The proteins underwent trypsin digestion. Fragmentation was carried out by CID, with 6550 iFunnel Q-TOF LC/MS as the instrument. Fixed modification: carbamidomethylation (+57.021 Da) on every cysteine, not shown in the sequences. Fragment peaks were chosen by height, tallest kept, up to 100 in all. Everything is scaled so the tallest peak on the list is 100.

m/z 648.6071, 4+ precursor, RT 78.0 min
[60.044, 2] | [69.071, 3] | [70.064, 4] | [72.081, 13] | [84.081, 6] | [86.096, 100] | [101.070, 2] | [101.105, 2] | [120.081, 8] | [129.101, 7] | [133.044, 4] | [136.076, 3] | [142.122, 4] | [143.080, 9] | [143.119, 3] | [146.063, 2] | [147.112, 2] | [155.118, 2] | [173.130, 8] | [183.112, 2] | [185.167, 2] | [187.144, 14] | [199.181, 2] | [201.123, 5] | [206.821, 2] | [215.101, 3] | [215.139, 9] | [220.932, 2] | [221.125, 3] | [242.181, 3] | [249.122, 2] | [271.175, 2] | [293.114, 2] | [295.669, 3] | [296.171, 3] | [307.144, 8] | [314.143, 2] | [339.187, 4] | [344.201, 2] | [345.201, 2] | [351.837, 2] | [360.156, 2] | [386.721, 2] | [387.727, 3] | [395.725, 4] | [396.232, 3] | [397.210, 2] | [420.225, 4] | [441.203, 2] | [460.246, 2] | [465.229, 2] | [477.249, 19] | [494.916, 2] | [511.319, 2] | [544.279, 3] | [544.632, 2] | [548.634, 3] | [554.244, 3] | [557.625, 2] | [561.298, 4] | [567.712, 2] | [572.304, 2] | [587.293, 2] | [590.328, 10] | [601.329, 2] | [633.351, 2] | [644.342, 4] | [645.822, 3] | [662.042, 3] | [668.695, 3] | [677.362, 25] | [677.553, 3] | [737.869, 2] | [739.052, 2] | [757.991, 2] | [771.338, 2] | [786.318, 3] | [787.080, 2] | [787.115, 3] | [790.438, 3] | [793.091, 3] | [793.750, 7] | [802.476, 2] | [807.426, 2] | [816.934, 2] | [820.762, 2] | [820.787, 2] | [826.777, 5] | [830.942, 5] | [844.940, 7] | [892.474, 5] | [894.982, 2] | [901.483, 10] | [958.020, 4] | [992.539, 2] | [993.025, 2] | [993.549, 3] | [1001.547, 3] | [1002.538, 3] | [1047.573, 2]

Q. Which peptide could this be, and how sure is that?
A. LTFAQLKEEVDKAASGLLSIGLCK
Confidence in the match: confident

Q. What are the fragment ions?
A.
y1	147.112
y2	307.144
y3	420.225
y4	477.249
y5	590.328
y5^2	295.669
y6	677.362
y6^2	339.187
y7	790.438
y7^2	395.725
y10	1047.573
y16^2	830.942
y22^3	793.091
y23^3	826.777
b2	215.139
b5	561.298
b7	802.476
b15^3	544.632
b16^2	844.940
b17^2	901.483
b17^3	601.329
b18^2	958.020
b19^2	1001.547
y1-H2O	129.101
y7-H2O^2	386.721
b3-H2O	344.201
b5-NH3	544.279
b15-H2O^2	807.426
b17-H2O^2	892.474
b19-H2O^2	992.539
b19-NH3^2	993.025
a2	187.144
p-NH3^4	644.342
internal AA	143.080
internal LS-CO	173.130
internal LS-H2O	183.112
internal LS	201.123
internal VD	215.101
internal TF	249.122
internal KAA	271.175
imm S	60.044
imm V	72.081
imm K-NH3	84.081
imm L/I	86.096
imm Q	101.070
imm F	120.081
imm C(cam)	133.044

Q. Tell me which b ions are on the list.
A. b2, b5, b7, b15, b16, b17, b18 and b19.

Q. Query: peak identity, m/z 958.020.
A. For m/z 958.020, the assignment is b18^2: the first 18 residues (LTFAQLKEEVDKAASGLL), charge 2+.